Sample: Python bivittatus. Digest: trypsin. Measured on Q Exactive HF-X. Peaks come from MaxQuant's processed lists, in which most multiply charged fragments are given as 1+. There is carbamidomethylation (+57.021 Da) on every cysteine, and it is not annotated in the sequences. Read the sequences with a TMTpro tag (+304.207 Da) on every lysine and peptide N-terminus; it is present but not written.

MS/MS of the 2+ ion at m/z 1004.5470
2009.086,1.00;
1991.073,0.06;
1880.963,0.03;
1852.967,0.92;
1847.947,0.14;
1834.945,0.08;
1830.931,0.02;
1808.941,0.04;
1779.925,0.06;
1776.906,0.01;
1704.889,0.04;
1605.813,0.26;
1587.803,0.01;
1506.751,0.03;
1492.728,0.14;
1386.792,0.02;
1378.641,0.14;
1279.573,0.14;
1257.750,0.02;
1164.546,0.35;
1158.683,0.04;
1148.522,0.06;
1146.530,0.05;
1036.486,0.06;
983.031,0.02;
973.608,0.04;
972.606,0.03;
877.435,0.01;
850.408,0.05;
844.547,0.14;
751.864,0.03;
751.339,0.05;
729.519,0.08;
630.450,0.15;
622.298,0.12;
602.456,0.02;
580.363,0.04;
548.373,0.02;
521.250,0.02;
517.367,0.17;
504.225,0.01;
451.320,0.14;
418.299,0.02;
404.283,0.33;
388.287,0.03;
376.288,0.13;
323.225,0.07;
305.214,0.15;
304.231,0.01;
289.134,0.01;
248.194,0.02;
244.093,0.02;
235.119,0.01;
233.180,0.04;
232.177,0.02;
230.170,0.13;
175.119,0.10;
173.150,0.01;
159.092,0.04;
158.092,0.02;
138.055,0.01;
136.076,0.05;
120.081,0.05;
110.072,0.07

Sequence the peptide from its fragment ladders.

The precursor m/z of 1004.5470 at charge 2+ translates to a neutral mass of 2007.079 Da.

Series: y; read from: C-terminus; start: water plus a proton (19.018):
y1 175.119: +156.101 = R
y? 521.250: +346.131 = a stretch that the mass alone does not identify
y? 622.298: +101.048 = T
y? 751.339: +129.041 = E
y? 850.408: +99.069 = V
y? 1036.486: +186.078 = W
y? 1164.546: +128.060 = Q
y? 1279.573: +115.027 = D
y? 1378.641: +99.068 = V
What is left from the last y ion to MH+: 629.45 = a stretch that the mass alone does not identify

From a start of one proton (1.007), the b ions read from the N-terminal end:
b1 404.283: +403.276 = V with the terminal +304.21
b2 517.367: +113.084 = L/I
b3 630.450: +113.083 = L/I
b4 729.519: +99.069 = V
b5 844.547: +115.028 = D
b6 972.606: +128.059 = Q
b7 1158.683: +186.077 = W
b8 1257.750: +99.067 = V
b9 1386.792: +129.042 = E

Sequence with mass gaps: VLLVDQWVET[346.131 Da]R. Mass does not tell L from I, so L stands for either.

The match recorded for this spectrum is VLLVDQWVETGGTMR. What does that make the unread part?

GGTM accounts for the 346.131 gap (calc. 346.131).
The peptide's calculated mass is 2007.078 Da.

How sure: 0.99
Assignments: y1 175.119, y5 521.250, y6 622.298, y7 751.339, y8 850.408, y9 1036.486, y10 1164.546, y11 1279.573, y12 1378.641, b1 404.283, b2 517.367, b3 630.450, b4 729.519, b5 844.547, b6 972.606, b7 1158.683, b8 1257.750, b9 1386.792, y1-17 158.092, y2-17 289.134, y5-17 504.225, y10-18 1146.530, a1 376.288, a3 602.456, immonium W 159.092, cleaved tag 305.214